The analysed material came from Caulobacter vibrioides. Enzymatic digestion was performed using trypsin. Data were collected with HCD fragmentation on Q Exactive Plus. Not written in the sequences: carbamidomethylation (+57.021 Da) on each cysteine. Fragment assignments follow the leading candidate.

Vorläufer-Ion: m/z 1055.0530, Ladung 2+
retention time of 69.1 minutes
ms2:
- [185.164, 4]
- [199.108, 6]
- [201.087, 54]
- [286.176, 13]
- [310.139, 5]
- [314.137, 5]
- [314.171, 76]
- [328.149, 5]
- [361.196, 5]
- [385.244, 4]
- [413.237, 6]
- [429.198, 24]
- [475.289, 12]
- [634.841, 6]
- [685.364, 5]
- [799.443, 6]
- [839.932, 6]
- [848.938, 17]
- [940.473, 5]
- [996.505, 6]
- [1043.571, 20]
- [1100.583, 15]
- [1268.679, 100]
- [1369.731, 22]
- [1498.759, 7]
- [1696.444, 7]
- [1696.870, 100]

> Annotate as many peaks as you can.
361.196 y2 +WR, 799.443 y6, 1043.571 y8 +PF, 1100.583 y9 +G, 1268.679 y11 +PA, 634.841 y11^2, 1369.731 y12 +T, 685.364 y12^2, 1498.759 y13 +E, 1696.870 y15 +PT, 848.938 y15^2, 201.087 b2 +AE, 314.171 b3 +I, 413.237 b4 +V, 839.932 y15-H2O^2, 286.176 a3, 385.244 a4, 199.108 internal PT, 310.139 internal PTE-H2O, 328.149 internal PTE, 429.198 internal PTET

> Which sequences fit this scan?
* AEIVPTETPAGPFPLEVWR (99%)